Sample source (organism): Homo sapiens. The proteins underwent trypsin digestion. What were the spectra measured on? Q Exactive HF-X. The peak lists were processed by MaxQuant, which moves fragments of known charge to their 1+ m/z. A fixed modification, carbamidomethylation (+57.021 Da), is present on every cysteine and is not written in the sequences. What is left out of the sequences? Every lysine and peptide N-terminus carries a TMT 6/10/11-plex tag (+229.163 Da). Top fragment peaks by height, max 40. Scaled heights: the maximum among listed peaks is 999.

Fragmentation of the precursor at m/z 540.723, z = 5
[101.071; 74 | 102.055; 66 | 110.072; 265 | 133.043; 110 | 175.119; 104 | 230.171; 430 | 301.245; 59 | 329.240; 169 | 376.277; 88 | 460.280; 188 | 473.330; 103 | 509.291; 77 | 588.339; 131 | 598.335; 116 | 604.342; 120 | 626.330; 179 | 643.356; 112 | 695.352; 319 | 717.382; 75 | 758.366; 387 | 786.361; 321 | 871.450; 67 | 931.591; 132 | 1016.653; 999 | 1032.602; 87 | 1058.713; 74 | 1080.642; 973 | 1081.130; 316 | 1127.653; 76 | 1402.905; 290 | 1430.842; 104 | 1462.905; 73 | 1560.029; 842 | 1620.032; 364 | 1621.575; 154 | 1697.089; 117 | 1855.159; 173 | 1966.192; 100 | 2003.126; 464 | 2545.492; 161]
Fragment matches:
376.277: y1 +K
473.330: y2 +P
1560.029: y7
1697.089: y8 +H
1855.159: y10 +GT
329.240: b1 +V
460.280: b2 +M
588.339: b3 +Q
717.382: b4 +E
1966.192: y11-NH3
301.245: a1
101.071: immonium Q
102.055: immonium E
110.072: immonium H
230.171: cleaved tag
Peptide: VMQEQGTHPKFQKPK - secure, 99%
Molecular formula: C111[13C]16H207N27[15N]4O30S | Matched intensity: 32% | Backbone bonds with an ion: 9 of 14 | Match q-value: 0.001 | Organism: Homo sapiens | Observed mass: 2698.579 Da | Stretches of unproven order: G6-T7, P9-K13